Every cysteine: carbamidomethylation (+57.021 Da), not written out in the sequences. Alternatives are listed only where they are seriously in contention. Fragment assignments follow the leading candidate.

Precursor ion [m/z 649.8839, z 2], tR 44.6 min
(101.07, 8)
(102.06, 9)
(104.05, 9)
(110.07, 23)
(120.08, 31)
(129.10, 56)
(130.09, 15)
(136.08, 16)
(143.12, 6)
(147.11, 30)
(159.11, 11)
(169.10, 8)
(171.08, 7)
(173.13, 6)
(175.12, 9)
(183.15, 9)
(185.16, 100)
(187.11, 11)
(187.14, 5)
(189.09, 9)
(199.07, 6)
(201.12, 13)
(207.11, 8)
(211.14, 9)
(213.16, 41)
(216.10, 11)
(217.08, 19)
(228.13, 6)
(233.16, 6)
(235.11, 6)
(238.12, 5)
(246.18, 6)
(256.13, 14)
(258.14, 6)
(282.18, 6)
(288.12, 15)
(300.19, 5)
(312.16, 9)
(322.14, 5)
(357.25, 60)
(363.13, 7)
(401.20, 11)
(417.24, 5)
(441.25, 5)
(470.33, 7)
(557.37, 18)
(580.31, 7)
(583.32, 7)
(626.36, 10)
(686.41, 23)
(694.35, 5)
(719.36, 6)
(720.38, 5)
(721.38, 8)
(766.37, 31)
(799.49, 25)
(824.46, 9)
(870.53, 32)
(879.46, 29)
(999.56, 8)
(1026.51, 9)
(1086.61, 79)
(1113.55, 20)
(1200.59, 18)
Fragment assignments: 102.06 imm. E; 129.10 y1-18; 130.09 y1-17; 147.11 y1; 173.13 int. LS-28; 183.15 int. LP-28; 185.16 a2; 189.09 int. SE-28; 199.07 int. SE-18; 201.12 int. LS; 211.14 int. LP; 213.16 b2; 217.08 int. SE; 282.18 b3-18; 288.12 int. SEA; 300.19 b3; 357.25 y3; 401.20 int. LSEA; 470.33 y4; 557.37 y5; 686.41 y6; 799.49 y7; 870.53 y8; 1086.61 y10
Peptide matches:
  VLSEALESLPIK - very high, 99%
Precursor error: +3.0 ppm; Bonds covered: 9 of 11; Protein match: Pyridinium-3,5-bisthiocarboxylic acid mononucleotide nickel insertion protein (larC, B0MEE6); Protein positions: 31-42; Organism: Anaerostipes caccae; Observed mass: 1297.753 Da; Residues the ladder does not order: V1-L2, P10-I11

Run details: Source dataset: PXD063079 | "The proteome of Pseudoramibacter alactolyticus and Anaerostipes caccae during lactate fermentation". Species in the dataset: Anaerostipes caccae and Pseudoramibacter alactolyticus. Sample conditions: material: cells; time: mid-exponential phase. Protease for the digest: trypsin. Which instrument and fragmentation? Q Exactive and HCD.